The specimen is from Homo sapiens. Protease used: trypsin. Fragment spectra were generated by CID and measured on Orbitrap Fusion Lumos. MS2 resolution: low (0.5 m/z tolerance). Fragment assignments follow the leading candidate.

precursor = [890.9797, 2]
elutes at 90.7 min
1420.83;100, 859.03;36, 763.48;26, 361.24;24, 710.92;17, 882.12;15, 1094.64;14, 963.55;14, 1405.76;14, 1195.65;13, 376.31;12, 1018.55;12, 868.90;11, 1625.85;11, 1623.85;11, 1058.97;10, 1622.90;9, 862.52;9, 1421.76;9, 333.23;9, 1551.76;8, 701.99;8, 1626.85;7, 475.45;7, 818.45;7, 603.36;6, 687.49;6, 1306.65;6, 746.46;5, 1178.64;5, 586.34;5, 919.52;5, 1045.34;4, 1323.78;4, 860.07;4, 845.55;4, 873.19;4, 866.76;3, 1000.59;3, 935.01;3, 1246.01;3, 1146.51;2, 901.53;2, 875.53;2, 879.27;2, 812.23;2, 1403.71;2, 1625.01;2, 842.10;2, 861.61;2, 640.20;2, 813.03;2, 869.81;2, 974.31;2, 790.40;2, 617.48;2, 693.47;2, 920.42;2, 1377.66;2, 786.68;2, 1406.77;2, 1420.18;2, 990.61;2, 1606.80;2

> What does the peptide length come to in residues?
11 residues in total.

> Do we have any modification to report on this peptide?
Yes, the peptide bears a TMT 6/10/11-plex tag on the N-terminus, carbamidomethylation on C8 and a TMT 6/10/11-plex tag on K11.

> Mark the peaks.
376.31	y1
475.45	y2
603.36	y3
763.48	y4
862.52	y5
963.55	y6
1094.64	y7
1195.65	y8
1323.78	y9
1420.83	y10
710.92	y10(2+)
361.24	b1
586.34	b3
687.49	b4
818.45	b5
919.52	b6
1018.55	b7
1306.65	b9
1405.76	b10
746.46	y4-NH3
845.55	y5-NH3
1403.71	y10-NH3
901.53	b6-H2O
1000.59	b7-H2O
333.23	a1
790.40	a5
990.61	a7
1377.66	a10
882.12	p-H2O(2+)
920.42	b6 13C
1406.77	b10 13C
1421.76	y10 13C

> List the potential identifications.
[TMT6plex]-MPQTMTVC[Carbamidomethyl]QVK[TMT6plex]
Confidence in the match: near certain
Other possibilities: none in contention

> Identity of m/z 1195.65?
m/z 1195.65, ion y8, the last 8 residues (TMTVCQVK), charge 1+.

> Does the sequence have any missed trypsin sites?
It has none.

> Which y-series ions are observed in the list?
y1, y2, y3, y4, y5, y6, y7, y8, y9 and y10.

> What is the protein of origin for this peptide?
5'-3' exoribonuclease 1 (XRN1, Q8IZH2), residues 1465 to 1475.